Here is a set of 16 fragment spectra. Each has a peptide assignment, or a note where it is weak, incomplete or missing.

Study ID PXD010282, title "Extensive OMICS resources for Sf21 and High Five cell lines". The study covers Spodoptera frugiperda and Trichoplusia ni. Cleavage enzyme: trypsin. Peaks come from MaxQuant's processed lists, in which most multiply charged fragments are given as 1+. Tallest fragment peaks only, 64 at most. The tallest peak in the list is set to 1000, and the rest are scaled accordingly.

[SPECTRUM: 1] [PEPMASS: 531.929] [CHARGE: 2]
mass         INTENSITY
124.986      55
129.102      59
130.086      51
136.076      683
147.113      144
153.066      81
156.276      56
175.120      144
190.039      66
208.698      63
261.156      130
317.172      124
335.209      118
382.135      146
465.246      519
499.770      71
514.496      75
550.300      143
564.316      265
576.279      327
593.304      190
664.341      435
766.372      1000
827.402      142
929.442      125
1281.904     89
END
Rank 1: not identified

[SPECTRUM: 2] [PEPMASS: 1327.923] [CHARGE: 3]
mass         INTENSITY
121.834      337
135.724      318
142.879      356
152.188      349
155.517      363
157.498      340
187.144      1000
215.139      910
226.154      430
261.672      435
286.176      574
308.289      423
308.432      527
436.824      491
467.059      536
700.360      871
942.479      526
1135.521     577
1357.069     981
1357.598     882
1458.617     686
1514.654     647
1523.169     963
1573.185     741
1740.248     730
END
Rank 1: TLAAM(ox)TSFVESDGEGAEPKPSVSEDDEEDELPARDEL (0.60)
Explained peaks: 187.144: a2, 215.139: b2, 286.176: b3, 700.360: y6, 942.479: y8, 1135.521: y20(2+)

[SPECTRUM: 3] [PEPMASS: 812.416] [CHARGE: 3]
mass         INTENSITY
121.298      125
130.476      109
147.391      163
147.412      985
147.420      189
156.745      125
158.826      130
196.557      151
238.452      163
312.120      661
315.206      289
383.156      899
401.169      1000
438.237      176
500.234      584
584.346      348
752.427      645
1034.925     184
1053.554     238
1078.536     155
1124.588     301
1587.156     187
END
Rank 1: no reliable match

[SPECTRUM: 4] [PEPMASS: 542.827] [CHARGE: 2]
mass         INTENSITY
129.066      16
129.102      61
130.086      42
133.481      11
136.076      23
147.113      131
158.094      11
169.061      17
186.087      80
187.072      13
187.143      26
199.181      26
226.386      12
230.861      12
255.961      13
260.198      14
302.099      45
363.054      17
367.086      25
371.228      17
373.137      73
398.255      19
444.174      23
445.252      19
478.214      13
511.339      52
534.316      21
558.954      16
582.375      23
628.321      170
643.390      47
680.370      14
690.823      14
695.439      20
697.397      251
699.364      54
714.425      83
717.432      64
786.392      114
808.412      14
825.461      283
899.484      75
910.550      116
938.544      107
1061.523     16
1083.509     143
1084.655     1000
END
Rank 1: RQLLADQIK (0.95)
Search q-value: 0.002
Order not shown by the fragments: R1-L3
Explained peaks: 129.102: y1-H2O, 130.086: y1-NH3, 147.113: y1, 260.198: y2, 371.228: y3-NH3, 398.255: b3, 511.339: b4, 534.316: parent-NH3(2+), 582.375: b5, 680.370: b6-NH3, 697.397: b6, 825.461: b7, 910.550: y8-H2O, 938.544: b8, 1084.655: parent

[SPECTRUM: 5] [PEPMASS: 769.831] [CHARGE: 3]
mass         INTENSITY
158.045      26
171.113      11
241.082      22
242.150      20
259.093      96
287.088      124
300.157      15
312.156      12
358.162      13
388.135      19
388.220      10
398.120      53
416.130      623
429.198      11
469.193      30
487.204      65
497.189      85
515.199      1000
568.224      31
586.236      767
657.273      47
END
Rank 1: no confident match

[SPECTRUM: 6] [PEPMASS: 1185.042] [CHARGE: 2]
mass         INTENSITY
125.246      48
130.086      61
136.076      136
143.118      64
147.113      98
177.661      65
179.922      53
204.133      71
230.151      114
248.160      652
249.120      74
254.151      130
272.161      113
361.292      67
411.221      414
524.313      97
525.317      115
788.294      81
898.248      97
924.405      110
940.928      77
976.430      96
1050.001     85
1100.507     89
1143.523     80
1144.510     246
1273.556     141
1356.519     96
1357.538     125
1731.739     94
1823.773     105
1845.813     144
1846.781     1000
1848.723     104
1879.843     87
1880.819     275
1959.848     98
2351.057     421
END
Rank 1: not identified

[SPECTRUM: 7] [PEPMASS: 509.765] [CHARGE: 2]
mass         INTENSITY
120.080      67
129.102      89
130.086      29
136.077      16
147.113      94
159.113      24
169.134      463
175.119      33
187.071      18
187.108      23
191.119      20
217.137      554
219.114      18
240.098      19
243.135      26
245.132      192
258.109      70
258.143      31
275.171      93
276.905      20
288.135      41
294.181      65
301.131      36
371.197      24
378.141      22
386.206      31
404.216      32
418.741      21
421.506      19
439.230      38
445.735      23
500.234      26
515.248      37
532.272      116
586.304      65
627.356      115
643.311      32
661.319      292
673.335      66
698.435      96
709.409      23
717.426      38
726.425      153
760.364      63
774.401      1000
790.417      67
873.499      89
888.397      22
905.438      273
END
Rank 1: LMLEQEQK (0.99)
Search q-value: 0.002
Order not shown by the fragments: none
Explained peaks: 129.102: y1-H2O, 130.086: y1-NH3, 147.113: y1, 217.137: a2, 240.098: internal-EQ-H2O, 243.135: internal-LE, 245.132: b2, 258.109: internal-EQ, 258.143: y2-NH3, 275.171: y2, 386.206: y3-H2O, 404.216: y3, 500.234: internal-LEQE, 515.248: y4-NH3, 532.272: y4, 661.319: y5, 774.401: y6, 905.438: y7

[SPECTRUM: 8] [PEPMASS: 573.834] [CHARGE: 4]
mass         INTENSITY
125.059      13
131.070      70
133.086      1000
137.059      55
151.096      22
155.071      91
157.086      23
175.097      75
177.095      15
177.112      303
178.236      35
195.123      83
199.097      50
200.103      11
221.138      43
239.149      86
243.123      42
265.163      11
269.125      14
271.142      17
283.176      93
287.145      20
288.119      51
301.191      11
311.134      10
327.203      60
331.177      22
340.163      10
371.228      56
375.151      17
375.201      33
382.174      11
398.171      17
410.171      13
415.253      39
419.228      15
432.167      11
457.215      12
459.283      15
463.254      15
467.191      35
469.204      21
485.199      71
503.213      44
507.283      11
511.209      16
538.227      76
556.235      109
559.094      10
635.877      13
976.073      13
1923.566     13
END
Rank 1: no peptide assigned

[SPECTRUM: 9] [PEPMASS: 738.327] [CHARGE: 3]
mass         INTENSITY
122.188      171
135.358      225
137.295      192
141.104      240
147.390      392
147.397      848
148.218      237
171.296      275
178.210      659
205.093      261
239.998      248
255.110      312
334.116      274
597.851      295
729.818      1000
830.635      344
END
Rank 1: no peptide assigned

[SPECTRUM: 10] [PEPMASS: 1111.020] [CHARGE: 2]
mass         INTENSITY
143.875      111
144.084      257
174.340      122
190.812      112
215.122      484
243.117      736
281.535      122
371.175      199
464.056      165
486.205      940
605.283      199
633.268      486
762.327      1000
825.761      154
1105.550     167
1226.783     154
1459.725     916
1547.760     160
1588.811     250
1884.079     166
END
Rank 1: no peptide assigned

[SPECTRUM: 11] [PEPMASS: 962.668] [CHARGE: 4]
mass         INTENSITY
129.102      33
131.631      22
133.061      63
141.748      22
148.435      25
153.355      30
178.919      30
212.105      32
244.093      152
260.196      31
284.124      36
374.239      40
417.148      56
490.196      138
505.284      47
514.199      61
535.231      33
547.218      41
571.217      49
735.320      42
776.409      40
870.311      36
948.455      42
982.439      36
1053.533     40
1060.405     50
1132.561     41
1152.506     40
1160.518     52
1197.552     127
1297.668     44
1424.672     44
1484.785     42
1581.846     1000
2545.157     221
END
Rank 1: DQPNYDGPPGM(ox)DPEGALDTNWHQVVESFDDMNLK (0.60)
Explained peaks: 129.102: y1-H2O, 244.093: b2, 260.196: y2, 284.124: internal-PEG, 374.239: y3, 490.196: internal-PNYD, 505.284: y4, 514.199: internal-PPGM(ox)D, 547.218: internal-PNYDG, 1197.552: y10, 1424.672: y12, 2545.157: y22

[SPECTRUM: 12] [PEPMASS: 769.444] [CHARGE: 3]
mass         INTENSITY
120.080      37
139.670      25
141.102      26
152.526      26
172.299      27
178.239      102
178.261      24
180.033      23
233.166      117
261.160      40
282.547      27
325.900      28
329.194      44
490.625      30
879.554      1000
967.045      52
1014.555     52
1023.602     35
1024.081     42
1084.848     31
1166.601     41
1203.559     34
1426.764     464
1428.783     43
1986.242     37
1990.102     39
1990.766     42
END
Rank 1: FLLLYKFGGIYLSFDVIVAK (0.55)
Explained peaks: 120.080: imm. F, 233.166: a2, 261.160: b2, 967.045: y17(2+), 1023.602: y18(2+), 1990.102: b17

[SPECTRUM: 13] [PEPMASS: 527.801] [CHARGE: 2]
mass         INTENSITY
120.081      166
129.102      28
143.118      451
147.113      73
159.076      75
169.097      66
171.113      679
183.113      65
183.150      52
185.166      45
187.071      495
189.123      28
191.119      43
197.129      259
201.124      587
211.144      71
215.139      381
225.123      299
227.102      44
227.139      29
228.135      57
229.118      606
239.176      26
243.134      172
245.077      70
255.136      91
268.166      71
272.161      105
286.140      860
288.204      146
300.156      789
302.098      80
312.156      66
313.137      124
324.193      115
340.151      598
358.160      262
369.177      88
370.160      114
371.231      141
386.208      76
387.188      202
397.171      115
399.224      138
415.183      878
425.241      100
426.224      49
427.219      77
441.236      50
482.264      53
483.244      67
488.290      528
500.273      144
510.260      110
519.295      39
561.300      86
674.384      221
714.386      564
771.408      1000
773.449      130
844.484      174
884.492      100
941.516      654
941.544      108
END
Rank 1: LGLGPEPLMK (0.90)
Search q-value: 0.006
Order not shown by the fragments: P5-E6, P7-M9
Explained peaks: 129.102: y1-H2O, 143.118: a2, 147.113: y1, 171.113: b2, 228.135: internal-GLG, 268.166: internal-LGP, 386.208: y7(2+), 488.290: y4, 714.386: y6, 771.408: y7, 884.492: y8, 941.516: y9

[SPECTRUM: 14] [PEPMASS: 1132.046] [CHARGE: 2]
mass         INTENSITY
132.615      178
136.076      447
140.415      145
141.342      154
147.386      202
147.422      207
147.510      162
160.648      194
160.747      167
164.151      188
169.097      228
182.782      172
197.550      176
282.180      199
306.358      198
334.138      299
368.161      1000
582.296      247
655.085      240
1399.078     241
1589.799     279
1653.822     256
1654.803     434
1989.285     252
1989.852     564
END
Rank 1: GFYIEPAIFTDVTDDM(ox)TIAK (0.25)
Explained peaks: 136.076: imm. Y, 282.180: internal-PAI, 368.161: b3, 1589.799: y15-CH4SO, 1653.822: y15

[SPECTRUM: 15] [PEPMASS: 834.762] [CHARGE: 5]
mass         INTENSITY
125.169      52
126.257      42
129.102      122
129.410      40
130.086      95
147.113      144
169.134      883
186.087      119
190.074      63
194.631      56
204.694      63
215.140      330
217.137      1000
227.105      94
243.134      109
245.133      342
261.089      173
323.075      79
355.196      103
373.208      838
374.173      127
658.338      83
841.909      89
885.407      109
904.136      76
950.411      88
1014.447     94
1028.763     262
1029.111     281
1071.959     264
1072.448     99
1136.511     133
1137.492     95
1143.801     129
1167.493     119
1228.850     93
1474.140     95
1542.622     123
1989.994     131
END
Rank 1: LMELANAESQHADMDQDKDDDDADYYRQEVGVEPEK (0.90)
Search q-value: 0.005
Order not shown by the fragments: L1-M2, L4-D17, A23-V30, G31-E33, P34-E35
Explained peaks: 129.102: y1-H2O, 130.086: y1-NH3, 147.113: y1, 186.087: internal-AN, 215.140: internal-EL-CO, 217.137: a2, 227.105: internal-EP, 243.134: internal-EL, 245.133: b2, 261.089: internal-ME, 355.196: y3-H2O, 373.208: y3, 374.173: b3, 658.338: y6, 841.909: y14(2+), 950.411: b17(2+), 1014.447: b18(2+), 1071.959: b19(2+)

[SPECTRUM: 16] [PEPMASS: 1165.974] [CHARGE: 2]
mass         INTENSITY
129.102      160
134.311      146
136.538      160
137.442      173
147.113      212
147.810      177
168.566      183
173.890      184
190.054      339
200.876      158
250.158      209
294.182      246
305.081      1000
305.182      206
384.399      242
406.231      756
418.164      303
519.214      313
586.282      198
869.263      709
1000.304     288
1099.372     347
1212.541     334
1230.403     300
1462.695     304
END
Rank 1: not identified